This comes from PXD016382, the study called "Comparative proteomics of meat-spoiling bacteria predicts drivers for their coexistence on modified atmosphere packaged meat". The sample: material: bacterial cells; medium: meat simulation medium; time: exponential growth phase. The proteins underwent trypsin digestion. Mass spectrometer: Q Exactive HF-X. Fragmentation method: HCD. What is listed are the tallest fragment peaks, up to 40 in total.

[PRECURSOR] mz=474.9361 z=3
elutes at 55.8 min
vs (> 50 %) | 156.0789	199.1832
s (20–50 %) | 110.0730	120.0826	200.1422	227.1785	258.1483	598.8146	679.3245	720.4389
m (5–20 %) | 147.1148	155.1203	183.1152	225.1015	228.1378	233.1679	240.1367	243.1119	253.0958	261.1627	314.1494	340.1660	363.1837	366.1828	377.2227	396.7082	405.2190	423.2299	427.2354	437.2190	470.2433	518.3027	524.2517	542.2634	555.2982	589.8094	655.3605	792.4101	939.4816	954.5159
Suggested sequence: LLSGLFIHDLASH
Certainty: 0.99
Modified residues: none
Molecular formula: C66H103N17O18
Calculated monoisotopic mass: 1421.7667 Da
Precursor mass error: +13.9 ppm
Share of listed intensity explained: 82%
Bond coverage: 11 of 12
Observed mass: 1421.786 Da
Matched peaks:
y1 +H: 156.0789
y2 +S: 243.1119
y3 +A: 314.1494
y4 +L: 427.2354
y5 +D: 542.2634
y6 +H: 679.3245
y6²⁺: 340.1660
y7 +I: 792.4101
y7²⁺: 396.7082
y8 +F: 939.4816
y8²⁺: 470.2433
y10²⁺ +GL: 555.2982
y11²⁺ +S: 598.8146
y12²⁺ +L: 655.3605
b2 +LL: 227.1785
y2-H2O: 225.1015
y5-H2O: 524.2517
y11-H2O²⁺: 589.8094
a2: 199.1832
internal LF-CO: 233.1679
internal LSG-H2O: 240.1367
internal HD: 253.0958
internal LSG: 258.1483
internal LF: 261.1627
internal IHD: 366.1828
internal SGLF: 405.2190
internal HDLA: 437.2190
Imm-H: 110.0730
Imm-F: 120.0826